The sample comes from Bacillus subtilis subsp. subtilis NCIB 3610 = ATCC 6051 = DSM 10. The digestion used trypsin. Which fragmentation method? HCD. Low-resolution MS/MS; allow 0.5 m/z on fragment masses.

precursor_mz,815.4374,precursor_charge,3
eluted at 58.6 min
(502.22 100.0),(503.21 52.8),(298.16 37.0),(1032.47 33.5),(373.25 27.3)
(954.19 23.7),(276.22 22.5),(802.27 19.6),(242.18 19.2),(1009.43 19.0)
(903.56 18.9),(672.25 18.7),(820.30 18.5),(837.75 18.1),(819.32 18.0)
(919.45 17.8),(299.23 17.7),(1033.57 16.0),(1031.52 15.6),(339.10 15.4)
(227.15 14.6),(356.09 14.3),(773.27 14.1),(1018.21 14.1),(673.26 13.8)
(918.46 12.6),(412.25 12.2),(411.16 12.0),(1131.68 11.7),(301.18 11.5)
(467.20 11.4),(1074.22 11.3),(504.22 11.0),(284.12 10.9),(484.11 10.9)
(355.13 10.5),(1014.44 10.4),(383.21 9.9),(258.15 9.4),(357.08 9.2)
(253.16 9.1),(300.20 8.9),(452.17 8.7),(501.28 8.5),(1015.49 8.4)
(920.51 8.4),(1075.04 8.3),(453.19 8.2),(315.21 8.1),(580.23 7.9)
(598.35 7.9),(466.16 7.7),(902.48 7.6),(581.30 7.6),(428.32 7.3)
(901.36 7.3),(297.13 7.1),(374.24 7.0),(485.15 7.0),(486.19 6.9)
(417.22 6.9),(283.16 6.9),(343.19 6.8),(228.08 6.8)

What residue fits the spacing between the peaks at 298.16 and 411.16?
That is a gap of 113.00, so it matches leucine or isoleucine (L/I) (residue mass 113.08).

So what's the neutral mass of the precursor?
2443.290 Da, i.e. (m/z − 1.00728) × 3.

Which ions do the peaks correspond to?
276.22 = y2 +EK, 373.25 = y3 +P, 501.28 = y4 +Q, 315.21 = y5 2+ +K, 901.36 = y8 +QSG, 1014.44 = y9 +L, 802.27 = y15 2+, 837.75 = y16 2+ +A, 1074.22 = y20 2+, 298.16 = b3 +ALI, 411.16 = b4 +L, 258.15 = y2-H2O, 355.13 = y3-H2O, 356.09 = y3-NH3, 773.27 = y7 or y14 2+, 374.24 = y3 iso1, 1015.49 = y9 iso1

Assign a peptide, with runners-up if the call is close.
ALILQTMAGATDMLLQSGKQPEK, probability 0.99

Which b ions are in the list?
b3 and b4.